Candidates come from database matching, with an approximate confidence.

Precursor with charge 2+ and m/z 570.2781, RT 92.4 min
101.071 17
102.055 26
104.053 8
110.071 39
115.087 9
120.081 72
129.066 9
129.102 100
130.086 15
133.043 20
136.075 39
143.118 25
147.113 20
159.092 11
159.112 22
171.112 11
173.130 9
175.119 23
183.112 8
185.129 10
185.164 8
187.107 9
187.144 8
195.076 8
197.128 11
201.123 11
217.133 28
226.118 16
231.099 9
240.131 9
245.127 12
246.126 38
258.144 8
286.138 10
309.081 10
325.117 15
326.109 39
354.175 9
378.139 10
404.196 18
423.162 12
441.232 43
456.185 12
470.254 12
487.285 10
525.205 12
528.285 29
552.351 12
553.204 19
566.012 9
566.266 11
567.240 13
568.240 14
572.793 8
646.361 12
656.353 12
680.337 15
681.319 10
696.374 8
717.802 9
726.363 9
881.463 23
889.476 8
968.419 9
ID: EEPQQPQQR
Estimated probability: 60%
Precursor neutral mass: 1138.542 Da
Peak annotations:
175.119 y1
528.285 y4
656.353 y5
881.463 y7
441.232 y7^2
102.055 a1
231.099 a2
101.071 Imm-Q

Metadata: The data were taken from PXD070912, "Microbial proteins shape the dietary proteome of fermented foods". The sample: material: tempeh; extract: SDS lysate, S-Trap tryptic peptides. Digestion enzyme: trypsin. Fragmentation: HCD; instrument: Orbitrap Exploris 480.